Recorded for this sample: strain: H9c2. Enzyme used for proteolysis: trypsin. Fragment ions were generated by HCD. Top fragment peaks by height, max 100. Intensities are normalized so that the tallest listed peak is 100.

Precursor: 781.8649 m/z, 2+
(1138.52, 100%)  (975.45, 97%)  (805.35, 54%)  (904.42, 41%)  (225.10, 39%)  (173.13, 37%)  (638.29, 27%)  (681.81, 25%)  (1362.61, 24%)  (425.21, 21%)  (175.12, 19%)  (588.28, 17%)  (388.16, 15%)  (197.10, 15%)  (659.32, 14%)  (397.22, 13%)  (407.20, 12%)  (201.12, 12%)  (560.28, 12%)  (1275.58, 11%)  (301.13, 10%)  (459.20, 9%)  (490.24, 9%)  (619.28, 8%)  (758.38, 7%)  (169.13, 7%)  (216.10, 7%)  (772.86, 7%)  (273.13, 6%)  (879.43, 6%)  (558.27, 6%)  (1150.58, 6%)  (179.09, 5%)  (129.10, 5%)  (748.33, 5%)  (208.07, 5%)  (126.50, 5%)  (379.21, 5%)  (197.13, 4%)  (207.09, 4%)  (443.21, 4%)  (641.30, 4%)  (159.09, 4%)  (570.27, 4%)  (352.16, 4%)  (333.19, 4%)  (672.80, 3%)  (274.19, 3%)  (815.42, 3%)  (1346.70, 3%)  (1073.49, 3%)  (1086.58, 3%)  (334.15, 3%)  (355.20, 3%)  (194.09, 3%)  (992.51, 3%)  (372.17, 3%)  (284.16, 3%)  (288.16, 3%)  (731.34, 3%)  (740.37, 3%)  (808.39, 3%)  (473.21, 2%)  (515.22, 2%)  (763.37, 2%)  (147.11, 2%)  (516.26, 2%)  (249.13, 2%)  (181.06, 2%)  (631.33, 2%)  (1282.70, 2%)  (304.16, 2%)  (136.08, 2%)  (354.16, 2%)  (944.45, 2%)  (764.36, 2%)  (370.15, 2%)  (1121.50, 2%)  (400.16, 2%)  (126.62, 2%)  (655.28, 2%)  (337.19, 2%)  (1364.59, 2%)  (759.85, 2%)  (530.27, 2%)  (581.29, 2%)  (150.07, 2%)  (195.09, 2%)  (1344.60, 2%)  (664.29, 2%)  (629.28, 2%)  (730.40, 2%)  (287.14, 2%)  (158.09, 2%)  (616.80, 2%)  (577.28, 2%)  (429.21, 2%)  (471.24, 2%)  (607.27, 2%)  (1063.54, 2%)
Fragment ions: y1 +R 175.12, y2 +E 304.16, y3 +W 490.24, y4 +E 619.28, y5 +E 748.33, y6 +G 805.35, y7 +V 904.42, y8 +A 975.45, y9 +Y 1138.52, y10 +H 1275.58, y10^2+ 638.29, y11 +S 1362.61, y11^2+ 681.81, y12^2+ +V 731.34, b2 +TV 201.12, b3 +S 288.16, b4 +H 425.21, b5 +Y 588.28, b6 +A 659.32, b7 +V 758.38, b9 +GE 944.45, b10 +E 1073.49, y1-17 158.09, y2-17 287.14, y3-17 473.21, y9-17 1121.50, y10-18^2+ 629.28, y11-18 1344.60, y11-18^2+ 672.80, b4-18 407.20, b5-18 570.27, b6-18 641.30, b7-18 740.37, a2 173.13, a4 397.22, a5 560.28, precursor-18^2+ 772.86, internal-SH-28 197.10, internal-SH-18 207.09, internal-SH 225.10, internal-HY-28 273.13, internal-HY 301.13, internal-SHY-18 370.15, internal-HYA 372.17, internal-SHY 388.16, internal-SHYA 459.20, Y immonium 136.08, W immonium 159.09
Top candidate: TVSHYAVGEEWER
Assignment confidence: near certain
Alternative assignments: none close
Mods: none
Error: -0.6 ppm
Intensity explained: 82%
Observed mass: 1561.715 Da
Termini: one end was not made by the enzyme
Residues whose order the peaks leave open: none